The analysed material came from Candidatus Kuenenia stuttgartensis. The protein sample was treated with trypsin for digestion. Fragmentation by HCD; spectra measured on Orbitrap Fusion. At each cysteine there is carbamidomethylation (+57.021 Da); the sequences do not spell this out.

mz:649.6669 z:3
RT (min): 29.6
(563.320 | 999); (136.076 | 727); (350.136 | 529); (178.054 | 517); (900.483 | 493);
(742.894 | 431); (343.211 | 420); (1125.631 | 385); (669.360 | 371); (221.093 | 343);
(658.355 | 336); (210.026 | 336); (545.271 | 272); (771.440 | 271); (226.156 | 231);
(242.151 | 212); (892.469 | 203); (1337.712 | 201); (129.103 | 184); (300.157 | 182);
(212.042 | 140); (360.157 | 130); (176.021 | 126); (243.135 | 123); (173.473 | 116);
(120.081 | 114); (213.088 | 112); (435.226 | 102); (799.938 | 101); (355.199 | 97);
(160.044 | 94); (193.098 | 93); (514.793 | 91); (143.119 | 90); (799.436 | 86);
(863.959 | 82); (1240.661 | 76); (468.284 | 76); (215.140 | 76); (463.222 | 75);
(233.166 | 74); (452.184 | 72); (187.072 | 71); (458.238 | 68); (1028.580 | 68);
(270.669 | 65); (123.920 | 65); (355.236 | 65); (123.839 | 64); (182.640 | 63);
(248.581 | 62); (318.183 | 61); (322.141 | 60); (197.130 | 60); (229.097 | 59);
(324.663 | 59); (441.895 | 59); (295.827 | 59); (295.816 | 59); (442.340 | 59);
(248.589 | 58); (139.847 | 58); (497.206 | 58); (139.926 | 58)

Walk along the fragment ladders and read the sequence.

Precursor m/z 649.6669, charge 3+, neutral mass 1945.979 Da.

y series, read from the C-terminus, starting from water plus a proton (19.018):
y 343.211: +324.193 = a gap, not read here
y 458.238: +115.027 = D
y 545.271: +87.033 = S
y 658.355: +113.084 = L/I
y 771.440: +113.085 = L/I
y 900.483: +129.043 = E
y 1028.580: +128.097 = K
y 1125.631: +97.051 = P
y 1240.661: +115.030 = D
y 1337.712: +97.051 = P
From the final y ion to the whole peptide (MH+): 609.27 = a gap, not read here

The b-ion series, read from the N-terminus, with a start of 1.007 (one proton):
b2 221.093: +220.086 = a gap that fits G + Y (order open)
b3 350.136: +129.043 = E
b4 463.222: +113.086 = L/I

Given the precursor mass, the b ion at 463.222 and the y ion at 1337.712 break bonds that are 147.06 apart: F

That gives (220.086 Da)ELFPDPKELLSD(324.193 Da); these steps do not settle the rest. I and L are not distinguished.

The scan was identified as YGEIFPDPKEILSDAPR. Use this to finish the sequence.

220.086 Da is YG, whose residues add up to 220.085.
324.193 Da is APR, whose residues add up to 324.191.
Calculated mass 1945.979 Da; observed 1945.979 Da.

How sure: 0.99
Peak annotations: 343.211: y3 +APR; 458.238: y4 +D; 545.271: y5 +S; 658.355: y6 +L; 771.440: y7 +I; 900.483: y8 +E; 1028.580: y9 +K; 514.793: y9^2; 1125.631: y10 +P; 563.320: y10^2; 1240.661: y11 +D; 1337.712: y12 +P; 669.360: y12^2; 742.894: y13^2 +F; 799.436: y14^2 +I; 863.959: y15^2 +E; 892.469: y16^2 +G; 221.093: b2 +YG; 350.136: b3 +E; 463.222: b4 +I; 193.098: a2; 322.141: a3; 435.226: a4; 187.072: internal GE; 213.088: internal PD; 215.140: internal EI-CO; 226.156: internal PK; 243.135: internal EI; 300.157: internal GEI; 355.199: internal PKE; 360.157: internal FPD; 468.284: internal PKEI; 120.081: F immonium; 136.076: Y immonium; 799.938: y14^2 isotope